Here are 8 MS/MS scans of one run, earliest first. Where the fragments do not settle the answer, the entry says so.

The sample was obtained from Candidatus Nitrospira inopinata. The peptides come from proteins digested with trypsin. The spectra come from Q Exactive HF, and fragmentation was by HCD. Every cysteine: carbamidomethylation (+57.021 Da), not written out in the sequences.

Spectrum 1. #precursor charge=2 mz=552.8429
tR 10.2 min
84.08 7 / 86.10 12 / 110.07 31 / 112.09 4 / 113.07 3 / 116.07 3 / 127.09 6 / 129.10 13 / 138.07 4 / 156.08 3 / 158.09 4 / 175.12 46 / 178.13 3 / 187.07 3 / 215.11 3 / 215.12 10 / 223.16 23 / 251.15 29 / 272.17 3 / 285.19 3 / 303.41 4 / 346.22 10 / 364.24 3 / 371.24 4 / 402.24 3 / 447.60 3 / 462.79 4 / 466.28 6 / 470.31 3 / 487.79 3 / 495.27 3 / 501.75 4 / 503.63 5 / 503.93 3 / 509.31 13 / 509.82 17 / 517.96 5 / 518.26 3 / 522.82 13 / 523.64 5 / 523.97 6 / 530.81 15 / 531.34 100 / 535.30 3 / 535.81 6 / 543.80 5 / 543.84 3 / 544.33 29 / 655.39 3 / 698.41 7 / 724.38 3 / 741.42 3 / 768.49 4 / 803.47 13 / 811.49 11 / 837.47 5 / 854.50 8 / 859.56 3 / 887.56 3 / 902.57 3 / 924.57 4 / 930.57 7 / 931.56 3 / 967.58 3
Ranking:
#1 (+43.01)-IKGHRVPVR (prob. 85%)
Mods: carbamylation on the N-terminus | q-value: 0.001
Fragment ions: 175.12 y1 | 371.24 y3 | 470.31 y4 | 285.19 b2 | 930.57 b8 | 158.09 y1-NH3 | 803.47 y7-NH3 | 402.24 y7-NH3^2+ | 931.56 y8-NH3 | 466.28 y8-NH3^2+ | 129.10 a1 | 902.57 a8 | 543.84 parent-H2O^2+ | 544.33 parent-NH3^2+ | 84.08 imm(K-NH3) | 86.10 imm(L/I) | 110.07 imm(H) | 112.09 imm(R-NH3)

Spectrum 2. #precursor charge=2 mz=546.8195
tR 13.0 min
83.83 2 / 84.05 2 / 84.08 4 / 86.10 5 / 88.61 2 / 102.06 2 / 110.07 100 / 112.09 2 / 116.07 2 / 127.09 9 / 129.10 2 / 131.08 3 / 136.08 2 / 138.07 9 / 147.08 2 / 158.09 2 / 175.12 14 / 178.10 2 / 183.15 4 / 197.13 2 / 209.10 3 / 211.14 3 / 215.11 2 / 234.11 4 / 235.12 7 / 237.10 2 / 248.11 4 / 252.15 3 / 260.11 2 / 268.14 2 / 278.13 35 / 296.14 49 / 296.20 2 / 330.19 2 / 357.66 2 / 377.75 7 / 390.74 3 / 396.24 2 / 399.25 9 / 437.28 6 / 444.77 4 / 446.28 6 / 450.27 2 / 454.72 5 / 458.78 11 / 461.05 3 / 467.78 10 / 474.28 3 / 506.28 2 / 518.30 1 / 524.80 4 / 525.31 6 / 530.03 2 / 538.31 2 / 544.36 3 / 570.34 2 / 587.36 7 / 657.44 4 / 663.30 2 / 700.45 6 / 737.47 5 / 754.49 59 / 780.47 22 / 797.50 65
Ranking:
#1 SAHPLLQK(+43.01)R (prob. 90%)
Mods: carbamylation on K8 | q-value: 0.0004
Fragment ions: 175.12 y1 | 474.28 y3 | 587.36 y4 | 700.45 y5 | 797.50 y6 | 399.25 y6^2+ | 467.78 y7^2+ | 296.14 b3 | 506.28 b5 | 158.09 y1-NH3 | 570.34 y4-NH3 | 780.47 y6-NH3 | 390.74 y6-NH3^2+ | 278.13 b3-H2O | 131.08 a2 | 268.14 a3 | 538.31 parent-NH3^2+ | 183.15 internal-PL-CO | 209.10 internal-AH | 211.14 internal-PL | 235.12 internal-HP | 84.05 imm(Q-NH3) | 86.10 imm(L/I) | 110.07 imm(H) | 112.09 imm(R-NH3)

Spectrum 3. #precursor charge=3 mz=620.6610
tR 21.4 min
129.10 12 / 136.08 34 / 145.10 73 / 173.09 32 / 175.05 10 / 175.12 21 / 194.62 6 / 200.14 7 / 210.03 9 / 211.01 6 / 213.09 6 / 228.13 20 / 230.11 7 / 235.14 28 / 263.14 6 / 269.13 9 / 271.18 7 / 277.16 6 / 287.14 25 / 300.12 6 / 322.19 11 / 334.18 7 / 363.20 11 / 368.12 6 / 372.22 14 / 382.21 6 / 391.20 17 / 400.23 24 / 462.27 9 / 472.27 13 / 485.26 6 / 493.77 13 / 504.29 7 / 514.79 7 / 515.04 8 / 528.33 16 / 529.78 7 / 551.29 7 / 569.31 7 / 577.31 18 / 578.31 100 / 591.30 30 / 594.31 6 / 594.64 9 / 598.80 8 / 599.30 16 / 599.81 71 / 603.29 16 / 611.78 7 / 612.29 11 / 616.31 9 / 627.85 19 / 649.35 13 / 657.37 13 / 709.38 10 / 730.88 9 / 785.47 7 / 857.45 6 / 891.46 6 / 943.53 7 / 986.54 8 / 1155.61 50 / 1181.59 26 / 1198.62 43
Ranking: unassigned

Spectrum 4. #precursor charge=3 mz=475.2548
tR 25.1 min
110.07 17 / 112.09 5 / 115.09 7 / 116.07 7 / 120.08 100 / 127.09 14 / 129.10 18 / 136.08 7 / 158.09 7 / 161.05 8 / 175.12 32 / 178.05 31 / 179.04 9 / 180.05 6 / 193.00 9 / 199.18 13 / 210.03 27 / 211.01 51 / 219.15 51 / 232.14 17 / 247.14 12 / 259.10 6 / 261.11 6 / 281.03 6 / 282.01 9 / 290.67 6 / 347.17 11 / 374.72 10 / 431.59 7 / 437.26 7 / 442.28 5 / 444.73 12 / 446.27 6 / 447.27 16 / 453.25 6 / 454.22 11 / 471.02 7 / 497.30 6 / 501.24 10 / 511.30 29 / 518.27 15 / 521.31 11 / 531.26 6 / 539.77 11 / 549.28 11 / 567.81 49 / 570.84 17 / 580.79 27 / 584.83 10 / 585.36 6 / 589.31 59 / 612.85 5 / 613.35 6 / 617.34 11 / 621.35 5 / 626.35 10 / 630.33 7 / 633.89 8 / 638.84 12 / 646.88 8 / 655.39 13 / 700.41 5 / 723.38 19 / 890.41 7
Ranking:
#1 FVVK(+43.01)SRDWTSR (prob. 85%)
Mods: carbamylation on K4 | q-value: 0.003
Fragment ions: 175.12 y1 | 549.28 y4 | 454.22 y7^2+ | 539.77 y8^2+ | 589.31 y9^2+ | 638.84 y10^2+ | 247.14 b2 | 158.09 y1-NH3 | 890.41 y7-NH3 | 580.79 y9-NH3^2+ | 630.33 y10-NH3^2+ | 219.15 a2 | 112.09 imm(R-NH3) | 120.08 imm(F)

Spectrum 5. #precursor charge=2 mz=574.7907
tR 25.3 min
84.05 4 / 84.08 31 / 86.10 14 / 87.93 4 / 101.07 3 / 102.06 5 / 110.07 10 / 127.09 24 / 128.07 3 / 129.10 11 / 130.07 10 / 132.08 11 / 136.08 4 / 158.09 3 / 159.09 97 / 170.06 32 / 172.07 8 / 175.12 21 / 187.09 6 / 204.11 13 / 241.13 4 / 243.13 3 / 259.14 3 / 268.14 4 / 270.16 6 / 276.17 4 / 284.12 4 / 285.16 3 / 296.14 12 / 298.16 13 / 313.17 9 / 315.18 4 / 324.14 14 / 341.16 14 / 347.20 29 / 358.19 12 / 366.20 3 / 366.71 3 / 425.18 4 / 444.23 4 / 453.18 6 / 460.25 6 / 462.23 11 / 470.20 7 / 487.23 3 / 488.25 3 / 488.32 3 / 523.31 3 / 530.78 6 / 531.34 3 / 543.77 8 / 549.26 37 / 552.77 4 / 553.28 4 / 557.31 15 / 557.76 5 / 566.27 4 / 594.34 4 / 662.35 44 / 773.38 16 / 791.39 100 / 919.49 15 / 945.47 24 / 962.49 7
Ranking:
#1 WK(+43.01)ELSDATR (prob. 90%)
Mods: carbamylation on K2 | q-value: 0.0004
Fragment ions: 175.12 y1 | 276.17 y2 | 347.20 y3 | 462.23 y4 | 549.26 y5 | 662.35 y6 | 791.39 y7 | 962.49 y8 | 358.19 b2 | 487.23 b3 | 158.09 y1-NH3 | 259.14 y2-NH3 | 444.23 y4-H2O | 773.38 y7-H2O | 945.47 y8-NH3 | 341.16 b2-NH3 | 470.20 b3-NH3 | 243.13 internal-EL | 84.05 imm(E-H2O) | 86.10 imm(L/I) | 102.06 imm(E) | 159.09 imm(W)

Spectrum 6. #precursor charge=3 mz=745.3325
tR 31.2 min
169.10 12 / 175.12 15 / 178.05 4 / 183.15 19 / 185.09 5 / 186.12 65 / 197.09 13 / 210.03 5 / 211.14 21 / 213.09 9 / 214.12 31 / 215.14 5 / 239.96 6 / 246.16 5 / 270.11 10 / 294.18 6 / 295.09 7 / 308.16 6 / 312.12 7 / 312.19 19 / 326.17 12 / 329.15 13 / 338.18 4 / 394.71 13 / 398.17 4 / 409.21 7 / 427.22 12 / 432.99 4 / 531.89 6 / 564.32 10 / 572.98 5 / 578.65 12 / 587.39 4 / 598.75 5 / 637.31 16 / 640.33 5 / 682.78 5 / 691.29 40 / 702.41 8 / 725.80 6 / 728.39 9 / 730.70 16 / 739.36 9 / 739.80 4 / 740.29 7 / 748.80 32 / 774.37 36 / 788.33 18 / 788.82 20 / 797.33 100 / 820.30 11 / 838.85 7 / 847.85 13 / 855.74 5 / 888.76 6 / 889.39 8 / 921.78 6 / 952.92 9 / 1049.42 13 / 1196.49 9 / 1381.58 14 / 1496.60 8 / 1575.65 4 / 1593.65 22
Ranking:
#1 NVDPLTPN(+0.98)GQFCDHGNQYR selected as M+1 (prob. 90%)
Mods: deamidation on N8
Fragment ions: 175.12 y1 | 338.18 y2 | 637.31 y5 | 774.37 y6 | 889.39 y7 | 1049.42 y8 | 1196.49 y9 | 598.75 y9^2+ | 1381.58 y11 | 691.29 y11^2+ | 1496.60 y12 | 748.80 y12^2+ | 1593.65 y13 | 797.33 y13^2+ | 847.85 y14^2+ | 952.92 y16^2+ | 214.12 b2 | 329.15 b3 | 640.33 b6 | 682.78 y11-NH3^2+ | 739.80 y12-H2O^2+ | 740.29 y12-NH3^2+ | 1575.65 y13-H2O | 788.33 y13-H2O^2+ | 788.82 y13-NH3^2+ | 838.85 y14-H2O^2+ | 197.09 b2-NH3 | 312.12 b3-NH3 | 186.12 a2 | 183.15 internal-PL-CO | 185.09 internal-DP-CO | 211.14 internal-PL | 213.09 internal-DP | 215.14 internal-LT | 270.11 internal-PN(+0.98)G | 294.18 internal-PLT-H2O | 312.19 internal-PLT | 326.17 internal-DPL | 398.17 internal-PN(+0.98)GQ | 427.22 internal-DPLT

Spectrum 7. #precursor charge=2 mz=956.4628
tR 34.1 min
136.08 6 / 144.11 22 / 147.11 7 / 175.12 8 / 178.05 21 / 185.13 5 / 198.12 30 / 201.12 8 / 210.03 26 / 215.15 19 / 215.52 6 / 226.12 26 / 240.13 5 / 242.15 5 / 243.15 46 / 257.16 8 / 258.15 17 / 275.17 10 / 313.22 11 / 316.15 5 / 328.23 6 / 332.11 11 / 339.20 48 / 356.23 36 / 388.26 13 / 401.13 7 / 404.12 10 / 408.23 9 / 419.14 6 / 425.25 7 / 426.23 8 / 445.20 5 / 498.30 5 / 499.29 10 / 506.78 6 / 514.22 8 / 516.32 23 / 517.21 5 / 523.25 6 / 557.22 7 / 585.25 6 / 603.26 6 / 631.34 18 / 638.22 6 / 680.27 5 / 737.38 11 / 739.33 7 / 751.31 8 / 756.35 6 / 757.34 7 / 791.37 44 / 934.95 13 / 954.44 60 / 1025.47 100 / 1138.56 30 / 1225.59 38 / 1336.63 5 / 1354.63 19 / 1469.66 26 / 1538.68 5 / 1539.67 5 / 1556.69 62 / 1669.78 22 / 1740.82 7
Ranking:
#1 K(+43.01)AISDESIAYCDQLQK (prob. 80%)
#2 (+43.01)-KAISDESIAYCDQLQK (prob. 10%)
Fragment ions (first sequence): 147.11 y1 | 275.17 y2 | 388.26 y3 | 516.32 y4 | 631.34 y5 | 791.37 y6 | 954.44 y7 | 1025.47 y8 | 1138.56 y9 | 1225.59 y10 | 1354.63 y11 | 1469.66 y12 | 1556.69 y13 | 1669.78 y14 | 1740.82 y15 | 243.15 b2 | 356.23 b3 | 257.16 y2-H2O | 258.15 y2-NH3 | 498.30 y4-H2O | 499.29 y4-NH3 | 1336.63 y11-H2O | 1538.68 y13-H2O | 1539.67 y13-NH3 | 226.12 b2-NH3 | 339.20 b3-NH3 | 425.25 b4-H2O | 426.23 b4-NH3 | 756.35 b7-H2O | 757.34 b7-NH3 | 144.11 a1 | 215.15 a2 | 328.23 a3 | 185.13 internal-AI | 201.12 internal-IS | 242.15 internal-QL | 316.15 internal-ISD | 332.11 internal-SDE | 404.12 internal-CDQ | 419.14 internal-SDES | 445.20 internal-ISDE | 517.21 internal-CDQL | 136.08 imm(Y)

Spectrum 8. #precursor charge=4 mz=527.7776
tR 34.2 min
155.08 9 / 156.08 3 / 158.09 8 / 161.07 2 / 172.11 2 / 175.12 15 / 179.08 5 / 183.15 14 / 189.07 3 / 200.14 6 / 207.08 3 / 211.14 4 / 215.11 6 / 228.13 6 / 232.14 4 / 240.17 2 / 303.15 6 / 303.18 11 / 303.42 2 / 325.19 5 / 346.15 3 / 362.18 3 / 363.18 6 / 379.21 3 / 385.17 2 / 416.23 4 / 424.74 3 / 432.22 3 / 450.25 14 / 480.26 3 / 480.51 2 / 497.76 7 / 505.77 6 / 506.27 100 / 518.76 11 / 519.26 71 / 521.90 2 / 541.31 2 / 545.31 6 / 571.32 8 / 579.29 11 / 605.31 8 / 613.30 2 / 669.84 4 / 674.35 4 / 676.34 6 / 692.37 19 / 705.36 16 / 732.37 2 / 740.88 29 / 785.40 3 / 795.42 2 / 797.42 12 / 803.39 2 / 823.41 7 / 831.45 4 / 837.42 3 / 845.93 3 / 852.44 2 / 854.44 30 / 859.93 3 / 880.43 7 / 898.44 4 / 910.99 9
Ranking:
#1 MGPINLAAIREHEELEQR selected as M+2 (prob. 99%)
Mods: none | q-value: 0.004
Fragment ions: 175.12 y1 | 303.18 y2 | 432.22 y3 | 545.31 y4 | 674.35 y5 | 803.39 y6 | 613.30 y9^2+ | 669.84 y10^2+ | 705.36 y11^2+ | 740.88 y12^2+ | 797.42 y13^2+ | 854.44 y14^2+ | 910.99 y15^2+ | 480.26 y16^4+ | 189.07 b2 | 158.09 y1-NH3 | 732.37 y12-NH3^2+ | 845.93 y14-NH3^2+ | 161.07 a2 | 325.19 internal-PIN | 480.51 y16^4+ isotope